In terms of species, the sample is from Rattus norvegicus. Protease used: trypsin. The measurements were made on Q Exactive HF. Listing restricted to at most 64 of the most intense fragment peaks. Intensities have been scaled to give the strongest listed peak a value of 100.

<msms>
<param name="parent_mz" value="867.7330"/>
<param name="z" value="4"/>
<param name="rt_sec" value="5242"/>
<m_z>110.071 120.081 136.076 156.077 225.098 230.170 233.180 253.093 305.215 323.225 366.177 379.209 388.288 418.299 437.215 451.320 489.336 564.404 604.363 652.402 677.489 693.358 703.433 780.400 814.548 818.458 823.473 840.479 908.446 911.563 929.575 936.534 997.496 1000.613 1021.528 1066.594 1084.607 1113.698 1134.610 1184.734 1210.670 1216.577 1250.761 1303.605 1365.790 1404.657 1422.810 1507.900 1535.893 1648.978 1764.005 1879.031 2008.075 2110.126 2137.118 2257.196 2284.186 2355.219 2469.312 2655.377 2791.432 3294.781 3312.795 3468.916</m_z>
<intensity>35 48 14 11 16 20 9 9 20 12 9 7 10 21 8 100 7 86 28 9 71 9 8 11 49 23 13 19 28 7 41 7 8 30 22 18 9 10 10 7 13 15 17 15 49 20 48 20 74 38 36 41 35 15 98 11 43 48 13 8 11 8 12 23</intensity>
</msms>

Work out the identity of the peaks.
imm(H) 110.071, imm(F) 120.081, int N(deam)H-CO 225.098, int N(deam)H 253.093, whole tag 305.215, int N(deam)HL 366.177, b1 418.299, int LAN(deam)H 437.215, y1 451.320, b2 489.336, y2 564.404, b3 604.363, y3 677.489, b4 703.433, y4 814.548, b5 818.458, y5 929.575, y6 1000.613, y7 1113.698, y8 1184.734, b6 1250.761, b7 1365.790, b8 1422.810, a9 1507.900, b9 1535.893, b10 1648.978, b11 1764.005, b12 1879.031, b13 2008.075, b14 2137.118, b15 2284.186, b16 2355.219, b20 2791.432

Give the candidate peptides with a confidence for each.
(tmtpro)-LADVDK(tmtpro)DGLLDDEEFALAN(deam)HLIK(tmtpro)
Probability: 0.99

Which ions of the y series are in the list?
y1, y2, y3, y4, y5, y6, y7 and y8.